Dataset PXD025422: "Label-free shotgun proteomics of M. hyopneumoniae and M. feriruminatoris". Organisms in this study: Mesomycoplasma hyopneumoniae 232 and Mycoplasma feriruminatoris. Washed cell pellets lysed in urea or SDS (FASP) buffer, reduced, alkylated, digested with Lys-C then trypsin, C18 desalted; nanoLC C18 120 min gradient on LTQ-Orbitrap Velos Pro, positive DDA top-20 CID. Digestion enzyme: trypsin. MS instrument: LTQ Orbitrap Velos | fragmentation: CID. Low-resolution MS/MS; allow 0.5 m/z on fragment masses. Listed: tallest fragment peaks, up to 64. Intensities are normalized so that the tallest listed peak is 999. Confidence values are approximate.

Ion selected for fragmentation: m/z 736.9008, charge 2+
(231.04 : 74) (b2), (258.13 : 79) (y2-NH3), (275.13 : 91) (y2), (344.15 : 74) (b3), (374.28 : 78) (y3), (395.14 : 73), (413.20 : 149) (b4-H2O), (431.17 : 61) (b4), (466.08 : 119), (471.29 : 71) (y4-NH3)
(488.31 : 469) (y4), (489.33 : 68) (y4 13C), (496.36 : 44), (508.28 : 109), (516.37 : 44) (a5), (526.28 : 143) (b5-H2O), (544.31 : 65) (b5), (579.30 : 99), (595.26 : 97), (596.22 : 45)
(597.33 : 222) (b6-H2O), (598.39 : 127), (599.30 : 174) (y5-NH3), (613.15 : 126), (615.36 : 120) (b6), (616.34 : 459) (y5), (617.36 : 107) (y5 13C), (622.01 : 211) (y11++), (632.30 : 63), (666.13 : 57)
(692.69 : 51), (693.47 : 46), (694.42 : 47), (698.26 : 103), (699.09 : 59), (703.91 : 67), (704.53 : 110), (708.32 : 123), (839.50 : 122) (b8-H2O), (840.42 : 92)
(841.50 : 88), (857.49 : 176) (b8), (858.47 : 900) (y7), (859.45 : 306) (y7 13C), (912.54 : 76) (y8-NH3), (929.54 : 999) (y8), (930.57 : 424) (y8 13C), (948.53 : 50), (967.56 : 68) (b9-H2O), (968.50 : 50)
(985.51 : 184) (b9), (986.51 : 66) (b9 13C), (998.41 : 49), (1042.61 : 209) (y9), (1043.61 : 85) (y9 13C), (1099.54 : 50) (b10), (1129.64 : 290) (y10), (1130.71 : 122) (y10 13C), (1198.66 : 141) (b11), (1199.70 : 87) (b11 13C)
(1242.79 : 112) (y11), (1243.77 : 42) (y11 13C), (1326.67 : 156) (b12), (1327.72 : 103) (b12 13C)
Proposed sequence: TELSLAELQNVQK (confidence 0.99)
Mods: none
Calculated monoisotopic mass: 1471.7882 Da
Mass error: -0.8 ppm
Explained intensity: 80%
Backbone bonds with an ion: 10 of 12
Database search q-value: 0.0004